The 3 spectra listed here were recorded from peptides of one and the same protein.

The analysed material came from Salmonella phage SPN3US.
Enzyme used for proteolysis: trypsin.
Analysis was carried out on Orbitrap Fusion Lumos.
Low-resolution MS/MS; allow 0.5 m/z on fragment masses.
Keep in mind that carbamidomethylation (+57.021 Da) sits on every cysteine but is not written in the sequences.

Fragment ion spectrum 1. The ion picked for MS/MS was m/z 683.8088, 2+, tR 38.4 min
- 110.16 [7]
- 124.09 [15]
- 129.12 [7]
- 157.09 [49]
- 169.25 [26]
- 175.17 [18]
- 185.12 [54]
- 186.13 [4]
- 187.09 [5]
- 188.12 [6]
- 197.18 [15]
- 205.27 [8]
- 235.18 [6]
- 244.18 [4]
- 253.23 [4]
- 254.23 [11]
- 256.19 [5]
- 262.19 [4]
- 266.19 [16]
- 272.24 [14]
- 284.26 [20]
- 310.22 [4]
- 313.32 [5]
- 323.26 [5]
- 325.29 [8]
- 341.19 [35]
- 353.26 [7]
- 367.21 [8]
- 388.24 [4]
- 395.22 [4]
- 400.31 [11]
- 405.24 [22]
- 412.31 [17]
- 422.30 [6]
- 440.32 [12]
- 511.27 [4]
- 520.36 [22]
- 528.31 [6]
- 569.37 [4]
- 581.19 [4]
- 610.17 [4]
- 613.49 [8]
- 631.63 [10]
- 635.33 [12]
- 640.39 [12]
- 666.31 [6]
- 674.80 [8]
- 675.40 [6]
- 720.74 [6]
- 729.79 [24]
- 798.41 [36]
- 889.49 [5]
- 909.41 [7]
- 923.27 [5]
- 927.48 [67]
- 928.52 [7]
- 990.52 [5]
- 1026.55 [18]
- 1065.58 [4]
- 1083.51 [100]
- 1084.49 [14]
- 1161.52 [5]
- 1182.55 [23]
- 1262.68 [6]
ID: SPVGVEYDDTER, almost certain, 99%
Assignments:
mz,ion
1083.51,y9
927.48,y7
185.12,b2
157.09,a2
798.41,y6
341.19,b4
1182.55,y10
520.36,y4
405.24,y3
284.26,b3
1026.55,y8
175.17,y1
412.31,a5
266.19,b3-H2O
1084.49,y9 M+1
440.32,b5
640.39,y11++
635.33,y5
674.80,precursor-H2O++
928.52,y7 M+1
909.41,y7-H2O
422.30,b5-H2O
1262.68,y11-NH3
256.19,a3
323.26,b4-H2O
313.32,a4
388.24,y3-NH3
569.37,b6
1065.58,y9-H2O

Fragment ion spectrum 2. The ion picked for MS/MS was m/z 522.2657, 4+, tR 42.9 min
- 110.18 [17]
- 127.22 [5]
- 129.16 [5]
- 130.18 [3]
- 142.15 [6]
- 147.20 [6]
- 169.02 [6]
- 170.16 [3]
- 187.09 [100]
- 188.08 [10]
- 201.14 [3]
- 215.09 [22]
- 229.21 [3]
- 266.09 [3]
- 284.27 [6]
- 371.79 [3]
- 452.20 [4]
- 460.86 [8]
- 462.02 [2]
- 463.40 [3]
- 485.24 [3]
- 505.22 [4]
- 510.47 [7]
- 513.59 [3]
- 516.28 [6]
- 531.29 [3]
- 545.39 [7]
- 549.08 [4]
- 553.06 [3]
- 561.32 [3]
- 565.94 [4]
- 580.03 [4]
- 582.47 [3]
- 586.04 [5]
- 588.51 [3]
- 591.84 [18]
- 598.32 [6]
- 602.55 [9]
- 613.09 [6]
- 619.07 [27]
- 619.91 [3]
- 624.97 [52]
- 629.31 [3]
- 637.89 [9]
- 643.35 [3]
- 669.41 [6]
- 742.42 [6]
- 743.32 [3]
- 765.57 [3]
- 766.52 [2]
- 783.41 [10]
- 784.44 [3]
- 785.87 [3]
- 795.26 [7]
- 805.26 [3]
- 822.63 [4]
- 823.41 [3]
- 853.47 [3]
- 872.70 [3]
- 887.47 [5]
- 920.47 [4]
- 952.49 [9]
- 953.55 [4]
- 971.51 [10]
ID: DVVEDNRQPLHNALSNHK, almost certain, 99%
Assignments:
mz,ion
187.09,a2
624.97,y16+++
619.07,y16-H2O+++ or y16-NH3+++
215.09,b2
591.84,y15+++
110.18,immonium H
783.41,y7
284.27,y2
598.32,y5
147.20,y1
669.41,y6
129.16,y1-H2O
565.94,y10++
822.63,y14++
920.47,y8
784.44,y7 M+1
485.24,y4

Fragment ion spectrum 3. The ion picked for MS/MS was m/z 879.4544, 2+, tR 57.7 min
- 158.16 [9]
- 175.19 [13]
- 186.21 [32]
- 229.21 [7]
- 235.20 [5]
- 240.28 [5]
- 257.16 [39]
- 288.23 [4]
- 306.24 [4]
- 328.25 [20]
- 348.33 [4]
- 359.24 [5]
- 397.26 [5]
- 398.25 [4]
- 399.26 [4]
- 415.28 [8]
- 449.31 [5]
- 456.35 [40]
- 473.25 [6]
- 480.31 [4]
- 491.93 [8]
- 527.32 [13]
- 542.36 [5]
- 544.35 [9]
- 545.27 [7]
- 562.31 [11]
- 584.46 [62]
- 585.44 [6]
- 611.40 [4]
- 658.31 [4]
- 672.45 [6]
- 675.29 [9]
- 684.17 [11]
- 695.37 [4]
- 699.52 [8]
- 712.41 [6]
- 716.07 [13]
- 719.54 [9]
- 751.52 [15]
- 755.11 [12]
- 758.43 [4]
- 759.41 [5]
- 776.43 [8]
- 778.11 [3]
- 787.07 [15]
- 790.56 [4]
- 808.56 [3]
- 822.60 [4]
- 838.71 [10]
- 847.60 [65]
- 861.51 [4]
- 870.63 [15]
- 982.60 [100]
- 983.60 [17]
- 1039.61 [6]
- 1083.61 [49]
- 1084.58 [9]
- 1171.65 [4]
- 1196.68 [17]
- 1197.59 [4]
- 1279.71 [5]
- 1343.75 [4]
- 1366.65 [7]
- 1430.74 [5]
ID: NAAASM[Oxidation]ITPWDKPAIR, almost certain, 99%
Assignments:
mz,ion
982.60,y8
584.46,y5
1083.61,y9
456.35,y4
257.16,b3
186.21,b2
328.25,b4
983.60,y8 M+1
1196.68,y10
870.63,precursor-H2O++
787.07,y14++
751.52,y13++
716.07,y12++
175.19,y1
562.31,b6
158.16,a2 or y1-NH3
1084.58,y9 M+1
675.29,b7
544.35,b6-H2O
491.93,y8++
415.28,b5
776.43,b8
699.52,y6
229.21,a3
672.45,y11++
585.44,y5 M+1
542.36,y9++
240.28,b3-NH3
1430.74,y12
397.26,b5-H2O
359.24,y3
759.41,b8-NH3
1197.59,y10 M+1
758.43,b8-H2O
1343.75,y11
288.23,y2
822.60,y15++
658.31,b7-NH3

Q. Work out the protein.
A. Putative major capsid protein (SPN3US_0075, G5DEG8).

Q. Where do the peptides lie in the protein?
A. DVVEDNRQPLHNALSNHK (196-213), SPVGVEYDDTER (474-485), NAAASMITPWDKPAIR (514-529).

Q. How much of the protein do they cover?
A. 6% coverage, from 46 of 766 residues.